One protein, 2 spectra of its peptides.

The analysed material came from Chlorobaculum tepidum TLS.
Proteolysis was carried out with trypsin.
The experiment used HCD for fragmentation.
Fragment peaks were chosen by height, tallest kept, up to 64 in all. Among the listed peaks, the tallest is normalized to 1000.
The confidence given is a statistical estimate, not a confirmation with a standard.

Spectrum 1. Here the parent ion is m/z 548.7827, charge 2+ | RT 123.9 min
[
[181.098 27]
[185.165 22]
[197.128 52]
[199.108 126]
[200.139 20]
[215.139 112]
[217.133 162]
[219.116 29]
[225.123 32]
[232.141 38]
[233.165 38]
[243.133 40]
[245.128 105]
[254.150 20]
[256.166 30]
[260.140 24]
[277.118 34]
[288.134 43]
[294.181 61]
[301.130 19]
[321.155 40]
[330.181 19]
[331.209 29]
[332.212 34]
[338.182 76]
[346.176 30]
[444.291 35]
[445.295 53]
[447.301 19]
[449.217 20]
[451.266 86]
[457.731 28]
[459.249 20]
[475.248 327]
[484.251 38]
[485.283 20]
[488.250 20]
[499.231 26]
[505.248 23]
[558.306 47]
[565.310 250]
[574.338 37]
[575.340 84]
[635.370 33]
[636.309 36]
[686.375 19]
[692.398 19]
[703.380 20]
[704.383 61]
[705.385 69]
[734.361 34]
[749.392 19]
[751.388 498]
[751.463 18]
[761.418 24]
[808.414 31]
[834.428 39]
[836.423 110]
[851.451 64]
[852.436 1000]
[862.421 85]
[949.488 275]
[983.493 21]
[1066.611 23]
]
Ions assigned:
y2: 338.182
y3: 451.266
y4: 565.310
y5: 751.388
y6: 852.436
y7: 949.488
y7++: 475.248
b2: 245.128
b3: 346.176
y2-NH3: 321.155
y5-NH3: 734.361
y6-H2O: 834.428
a2: 217.133
PT-H2O internal: 181.098
PT internal: 199.108
TW-CO internal: 260.140
TW internal: 288.134
WN internal: 301.130
PTWN internal: 499.231
First choice: FPTWNIYR
Assignment confidence: confident

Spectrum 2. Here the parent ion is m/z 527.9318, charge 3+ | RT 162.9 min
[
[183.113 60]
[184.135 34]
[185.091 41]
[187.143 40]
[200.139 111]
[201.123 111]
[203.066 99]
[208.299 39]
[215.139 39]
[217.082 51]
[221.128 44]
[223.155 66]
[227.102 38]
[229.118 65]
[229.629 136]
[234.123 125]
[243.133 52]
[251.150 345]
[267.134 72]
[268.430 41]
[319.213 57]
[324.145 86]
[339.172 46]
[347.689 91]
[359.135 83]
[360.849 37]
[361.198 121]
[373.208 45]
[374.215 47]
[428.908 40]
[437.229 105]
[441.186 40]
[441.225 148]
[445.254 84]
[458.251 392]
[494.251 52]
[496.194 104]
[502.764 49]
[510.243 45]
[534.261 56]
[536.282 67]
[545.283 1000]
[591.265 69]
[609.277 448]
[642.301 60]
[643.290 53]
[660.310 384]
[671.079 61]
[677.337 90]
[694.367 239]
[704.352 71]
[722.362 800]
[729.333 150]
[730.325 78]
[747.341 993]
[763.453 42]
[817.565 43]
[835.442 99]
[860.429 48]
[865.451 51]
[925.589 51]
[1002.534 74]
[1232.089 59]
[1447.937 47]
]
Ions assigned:
y2: 361.198
y3: 458.251
y3++: 229.629
y4: 545.283
y5: 660.310
y6: 747.341
y7: 860.429
b2: 251.150
b3: 437.229
b4: 494.251
b5: 609.277
b6: 722.362
b7: 835.442
y3-NH3: 441.225
y5-H2O: 642.301
y6-H2O: 729.333
b5-H2O: 591.265
a2: 223.155
a6: 694.367
LS-H2O internal: 183.113
SP internal: 185.091
LS internal: 201.123
SD internal: 203.066
DL internal: 229.118
HW internal: 324.145
WGD internal: 359.135
HWGD internal: 496.194
First choice: LHWGDLLSDSPWR
Assignment confidence: confident

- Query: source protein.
  Alpha-amylase family protein (CT0304, Q8KFM2).

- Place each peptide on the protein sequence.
  FPTWNIYR (119-126), LHWGDLLSDSPWR (225-237).

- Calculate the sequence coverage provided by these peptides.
  Of 1156 residues, they cover 21 (2%).